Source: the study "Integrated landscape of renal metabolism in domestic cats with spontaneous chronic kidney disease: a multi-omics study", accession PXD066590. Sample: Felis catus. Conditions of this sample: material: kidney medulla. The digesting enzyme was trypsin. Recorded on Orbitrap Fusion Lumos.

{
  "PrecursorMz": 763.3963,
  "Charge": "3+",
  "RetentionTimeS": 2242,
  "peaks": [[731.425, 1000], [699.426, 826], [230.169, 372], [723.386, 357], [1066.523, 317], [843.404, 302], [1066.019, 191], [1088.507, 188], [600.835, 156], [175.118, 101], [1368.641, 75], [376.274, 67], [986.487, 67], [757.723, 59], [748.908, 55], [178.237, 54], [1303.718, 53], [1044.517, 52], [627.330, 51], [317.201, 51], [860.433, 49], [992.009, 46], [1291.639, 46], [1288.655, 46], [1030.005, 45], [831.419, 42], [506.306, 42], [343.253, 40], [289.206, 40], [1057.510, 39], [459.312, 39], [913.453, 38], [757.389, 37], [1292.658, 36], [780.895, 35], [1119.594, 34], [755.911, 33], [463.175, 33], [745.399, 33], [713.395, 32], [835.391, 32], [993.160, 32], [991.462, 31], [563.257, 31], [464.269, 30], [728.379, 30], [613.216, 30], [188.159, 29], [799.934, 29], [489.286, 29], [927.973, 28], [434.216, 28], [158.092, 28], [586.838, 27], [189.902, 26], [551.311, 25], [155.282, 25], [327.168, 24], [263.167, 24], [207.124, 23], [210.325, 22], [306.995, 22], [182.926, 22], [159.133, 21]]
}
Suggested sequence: (+229.16)-SFYTDK(+229.16)PQATQEQMR [very strong, 99%]
Mods: a TMT 6/10/11-plex tag on the N-terminus and a TMT 6/10/11-plex tag on K6
Elemental formula: C94[13C]8H160N24[15N]2O31S
Cleavages seen: 13 of 14
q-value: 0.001
Observed mass: 2287.167 Da
Cleavage: one end was not made by the enzyme
Order taken from the database: T10-Q11
Ion assignments: 158.092 is y1-NH3, 175.118 is y1, 230.169 is tag ion, 289.206 is a1, 317.201 is b1, 434.216 is y3, 464.269 is b2, 563.257 is y4, 600.835 is b6++, 627.330 is b3, 713.395 is b8++, 723.386 is y10++, 728.379 is b4, 748.908 is b9++, 757.389 is p-H2O+++, 757.723 is p-NH3+++, 780.895 is y11++, 831.419 is y12++, 843.404 is b5, 927.973 is b12++, 986.487 is y14++, 991.462 is y8, 992.009 is b13++, 1088.507 is y9